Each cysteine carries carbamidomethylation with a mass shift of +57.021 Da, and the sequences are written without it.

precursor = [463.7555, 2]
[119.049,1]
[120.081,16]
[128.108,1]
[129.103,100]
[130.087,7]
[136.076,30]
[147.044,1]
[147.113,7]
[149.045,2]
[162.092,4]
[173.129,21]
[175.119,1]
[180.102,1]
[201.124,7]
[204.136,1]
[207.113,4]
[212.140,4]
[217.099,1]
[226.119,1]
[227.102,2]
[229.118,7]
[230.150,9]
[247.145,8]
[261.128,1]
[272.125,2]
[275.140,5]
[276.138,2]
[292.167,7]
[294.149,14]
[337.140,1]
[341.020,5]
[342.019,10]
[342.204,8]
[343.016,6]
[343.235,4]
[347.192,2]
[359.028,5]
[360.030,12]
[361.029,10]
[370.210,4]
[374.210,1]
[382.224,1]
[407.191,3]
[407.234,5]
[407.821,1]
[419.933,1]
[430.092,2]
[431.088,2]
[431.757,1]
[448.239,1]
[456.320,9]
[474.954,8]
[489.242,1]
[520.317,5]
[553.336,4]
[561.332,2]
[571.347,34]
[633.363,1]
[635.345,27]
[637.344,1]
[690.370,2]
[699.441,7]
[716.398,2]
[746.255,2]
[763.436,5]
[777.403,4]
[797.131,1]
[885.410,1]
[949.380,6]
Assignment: YKDLLM(+15.99)K, very high, 99%
Modifications: oxidation on M6
Calculated monoisotopic mass: 925.4943 Da
Matched intensity: 62%
From protein: Rac GTPase-activating protein 1 (RACGAP1, Q9H0H5)
Organism: Homo sapiens
Precursor neutral mass: 925.496 Da
Fragment matches: 147.113: y1, 294.149: y2, 407.234: y3, 520.317: y4, 635.345: y5, 763.436: y6, 382.224: y6++, 292.167: b2, 407.191: b3, 633.363: b5, 129.103: y1-H2O, 130.087: y1-NH3, 230.150: y2-CH4SO, 276.138: y2-H2O, 343.235: y3-CH4SO, 456.320: y4-CH4SO, 571.347: y5-CH4SO, 699.441: y6-CH4SO, 275.140: b2-NH3, 716.398: b6-CH4SO, 431.757: precursor-CH4SO++, 342.204: internal-DLL, 374.210: internal-LLM(+15.99), 489.242: internal-DLLM(+15.99), 136.076: Imm-Y

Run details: Derived from Homo sapiens. The protein sample was treated with trypsin for digestion. Precursor fragmentation: HCD.